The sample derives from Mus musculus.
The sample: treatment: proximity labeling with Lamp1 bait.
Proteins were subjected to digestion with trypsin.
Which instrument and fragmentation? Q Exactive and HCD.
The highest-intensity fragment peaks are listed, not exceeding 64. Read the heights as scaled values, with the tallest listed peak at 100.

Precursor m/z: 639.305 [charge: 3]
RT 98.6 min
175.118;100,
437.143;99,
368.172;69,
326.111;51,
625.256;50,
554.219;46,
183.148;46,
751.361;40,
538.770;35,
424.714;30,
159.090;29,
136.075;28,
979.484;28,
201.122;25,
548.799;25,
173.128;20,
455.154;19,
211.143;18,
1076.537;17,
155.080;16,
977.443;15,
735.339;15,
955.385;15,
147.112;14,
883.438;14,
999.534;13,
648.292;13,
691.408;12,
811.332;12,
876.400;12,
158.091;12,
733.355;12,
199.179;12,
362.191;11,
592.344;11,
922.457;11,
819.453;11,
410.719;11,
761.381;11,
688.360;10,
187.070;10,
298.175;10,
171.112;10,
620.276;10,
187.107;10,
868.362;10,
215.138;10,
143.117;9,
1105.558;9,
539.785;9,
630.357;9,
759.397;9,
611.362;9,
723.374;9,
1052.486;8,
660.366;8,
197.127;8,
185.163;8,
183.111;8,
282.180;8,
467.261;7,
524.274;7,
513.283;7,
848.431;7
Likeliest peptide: HKQEDIPISGWAVEC[Trioxidation]R, probability 0.90
Mods: trioxidation on C15
Chemical formula: C81H126N24O28S
Theoretical neutral mass: 1914.8894 Da
From protein: Propionyl-CoA carboxylase alpha chain, mitochondrial (Pcca, Q91ZA3)
Location: 380-395
Species: Mus musculus
Neutral mass: 1914.893 Da
Matched peaks:
  143.117 internal-AV-28
  158.091 y1-17
  159.090 imm(W)
  171.112 internal-AV
  173.128 internal-IS-28
  175.118 y1
  183.111 internal-IS-18
  183.148 internal-IP-28
  201.122 internal-IS
  211.143 internal-IP
  298.175 internal-PIS
  326.111 y2
  424.714 b7^2+
  437.143 y3-18
  455.154 y3
  554.219 y4
  620.276 b5-18
  625.256 y5
  723.374 a6
  733.355 b6-18
  751.361 b6
  811.332 y6
  848.431 b7
  868.362 y7
  955.385 y8
  1105.558 b10